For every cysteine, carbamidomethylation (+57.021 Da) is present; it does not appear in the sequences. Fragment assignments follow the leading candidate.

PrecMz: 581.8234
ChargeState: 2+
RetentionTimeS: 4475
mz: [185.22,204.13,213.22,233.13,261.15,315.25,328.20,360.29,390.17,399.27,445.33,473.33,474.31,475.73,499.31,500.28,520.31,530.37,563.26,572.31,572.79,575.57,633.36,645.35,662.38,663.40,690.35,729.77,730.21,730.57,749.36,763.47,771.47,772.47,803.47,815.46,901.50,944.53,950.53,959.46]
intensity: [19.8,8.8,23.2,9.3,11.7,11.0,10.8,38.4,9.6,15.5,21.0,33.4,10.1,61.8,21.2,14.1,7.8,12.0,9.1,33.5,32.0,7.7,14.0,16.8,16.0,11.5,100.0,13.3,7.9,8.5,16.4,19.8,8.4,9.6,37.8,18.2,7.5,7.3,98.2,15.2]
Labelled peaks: 204.13: y2; 390.17: y4; 633.36: y6; 690.35: y7; 803.47: y8; 950.53: y9; 475.73: y9(2+); 213.22: b2; 360.29: b3; 473.33: b4; 530.37: b5; 645.35: b6; 959.46: b9; 185.22: a2; 445.33: a4; 572.79: precursor-H2O(2+); 474.31: b4 iso1
What it could be: {"LVFIGDQSVGK": "99%"}
Mods: none | Elemental formula: C53H87N13O16 | Protein: Uncharacterized protein (AB1Y20_007450, A0AB34IVB5) | Taxon: Prymnesium parvum | Precursor neutral mass: 1161.632 Da

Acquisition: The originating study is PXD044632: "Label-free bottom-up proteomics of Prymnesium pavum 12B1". This sample is of Prymnesium parvum origin. Bottom-up label-free proteomics of the haptophyte alga Prymnesium parvum strain 12B1, aimed at finding tryptic peptides that confirm expression of the putative giant PKZILLA polyketide synthase proteins. One cell pellet was digested and injected three times as technical replicates. The sample: strain: 12B1; material: lyophilized cell pellet; extract: tryptic peptides (urea/SDS lysate). The digesting enzyme was trypsin. Spectra were acquired by CID fragmentation; the instrument was Orbitrap Fusion. Fragment m/z values are accurate only to about 0.5.